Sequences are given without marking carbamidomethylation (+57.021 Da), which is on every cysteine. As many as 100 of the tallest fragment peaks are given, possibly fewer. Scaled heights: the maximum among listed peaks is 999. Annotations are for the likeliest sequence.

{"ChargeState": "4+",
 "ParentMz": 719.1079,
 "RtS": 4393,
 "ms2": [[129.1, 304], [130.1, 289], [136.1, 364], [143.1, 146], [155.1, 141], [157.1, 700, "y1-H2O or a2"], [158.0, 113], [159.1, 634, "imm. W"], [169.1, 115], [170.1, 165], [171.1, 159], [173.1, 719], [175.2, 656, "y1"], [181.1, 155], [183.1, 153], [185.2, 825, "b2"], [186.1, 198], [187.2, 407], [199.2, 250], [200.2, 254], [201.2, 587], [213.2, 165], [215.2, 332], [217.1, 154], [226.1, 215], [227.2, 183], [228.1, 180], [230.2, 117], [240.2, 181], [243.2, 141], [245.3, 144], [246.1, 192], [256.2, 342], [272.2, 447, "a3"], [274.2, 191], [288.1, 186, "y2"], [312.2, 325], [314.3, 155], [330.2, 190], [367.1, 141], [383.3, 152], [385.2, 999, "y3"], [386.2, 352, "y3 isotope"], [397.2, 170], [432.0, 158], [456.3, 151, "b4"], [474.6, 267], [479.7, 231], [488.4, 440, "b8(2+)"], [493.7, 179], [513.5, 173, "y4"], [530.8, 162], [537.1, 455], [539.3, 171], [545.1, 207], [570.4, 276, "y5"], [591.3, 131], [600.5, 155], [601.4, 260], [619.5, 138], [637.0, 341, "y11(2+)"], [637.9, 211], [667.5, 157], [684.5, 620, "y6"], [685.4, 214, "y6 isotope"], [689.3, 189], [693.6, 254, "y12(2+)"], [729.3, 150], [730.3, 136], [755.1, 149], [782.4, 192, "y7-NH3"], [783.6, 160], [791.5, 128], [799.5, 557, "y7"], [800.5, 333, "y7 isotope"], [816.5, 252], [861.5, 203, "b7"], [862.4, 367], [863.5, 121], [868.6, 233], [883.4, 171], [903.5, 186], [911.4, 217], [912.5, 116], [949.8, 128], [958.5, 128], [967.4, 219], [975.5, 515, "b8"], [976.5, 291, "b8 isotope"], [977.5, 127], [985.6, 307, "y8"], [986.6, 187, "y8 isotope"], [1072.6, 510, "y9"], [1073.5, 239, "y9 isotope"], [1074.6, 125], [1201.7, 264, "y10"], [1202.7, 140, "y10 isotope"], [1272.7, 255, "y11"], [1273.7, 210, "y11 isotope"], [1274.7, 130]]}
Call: IADRM(ox)EENLESIALAESWDNGKPIR
ID confidence: 0.99
Modifications: oxidation on M5; Monoisotopic mass: 2872.4025 Da; Mass error: -0.0 ppm; Share of listed intensity explained: 44%; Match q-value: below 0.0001; Stretches of unproven order: I1-A2, D3-R4, M5-E7, L9-A13

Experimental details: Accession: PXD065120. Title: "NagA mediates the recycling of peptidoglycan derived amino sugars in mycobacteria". Organism(s): Mycolicibacterium smegmatis. Cells grown in 7H9 to OD600 0.8, lysed by lysozyme, bead-beating and sonication; proteins run briefly on SDS-PAGE, in-gel trypsin digestion; nanoLC on Orbitrap Fusion, HCD, label-free. Experimental condition: material: whole cells; medium: Middlebrook 7H9; time: mid-exponential phase (OD600 0.8); genotype: nagA deletion mutant. Digestion of the proteins employed trypsin. The peptides were measured on Orbitrap Fusion. MS2 resolution: low (0.5 m/z tolerance).